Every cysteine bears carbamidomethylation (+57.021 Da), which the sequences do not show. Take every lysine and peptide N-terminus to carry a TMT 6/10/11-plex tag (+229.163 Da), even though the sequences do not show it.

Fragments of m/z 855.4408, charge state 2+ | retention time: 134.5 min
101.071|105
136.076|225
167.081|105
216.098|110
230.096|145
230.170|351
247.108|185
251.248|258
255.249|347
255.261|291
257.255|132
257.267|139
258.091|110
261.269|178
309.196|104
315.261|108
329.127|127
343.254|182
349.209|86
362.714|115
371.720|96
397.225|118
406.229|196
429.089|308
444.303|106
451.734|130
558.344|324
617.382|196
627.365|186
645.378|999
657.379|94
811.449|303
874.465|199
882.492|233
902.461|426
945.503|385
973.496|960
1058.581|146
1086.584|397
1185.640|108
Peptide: LTNSPCALVASQYG
Confidence in the match: secure, 99%
PTMs: only the fixed ones
Elemental formula: C71[13C]4H121N18[15N]O24S
Calculated mass: 1708.8657 Da
Explained intensity: 63%
From protein: Endoplasmin (A0A3Q2FP25)
Taxon: Cyprinodon variegatus
Termini: one end was not made by the enzyme
Stretches of unproven order: P5-C6, A10-G14
Annotated peaks:
101.071|105 = imm. Q
136.076|225 = imm. Y
167.081|105 = ?
216.098|110 = internal TN
230.096|145 = internal PC-28
230.170|351 = whole tag
247.108|185 = ?
251.248|258 = ?
255.249|347 = ?
255.261|291 = ?
257.255|132 = ?
257.267|139 = ?
258.091|110 = internal PC
261.269|178 = ?
309.196|104 = ?
315.261|108 = a1
329.127|127 = internal PCA
343.254|182 = b1
349.209|86 = ?
362.714|115 = ?
371.720|96 = ?
397.225|118 = ?
406.229|196 = ?
429.089|308 = ?
444.303|106 = b2
451.734|130 = ?
558.344|324 = b3
617.382|196 = a4
627.365|186 = b4-18
645.378|999 = b4
657.379|94 = ?
811.449|303 = ?
874.465|199 = a6
882.492|233 = ?
902.461|426 = b6
945.503|385 = a7
973.496|960 = b7
1058.581|146 = a8
1086.584|397 = b8
1185.640|108 = b9

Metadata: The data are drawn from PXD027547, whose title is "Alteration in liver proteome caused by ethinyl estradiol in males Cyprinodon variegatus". Sample from Cyprinodon variegatus. Experimental condition: run type: fraction series; material: liver; sex: male; TMT mix: 5 ethinyl estradiol 100 ng/L pools and 5 solvent control (DMSO) pools; time: 7 days exposure. The protein sample was treated with trypsin for digestion. Recorded on LTQ Orbitrap Elite.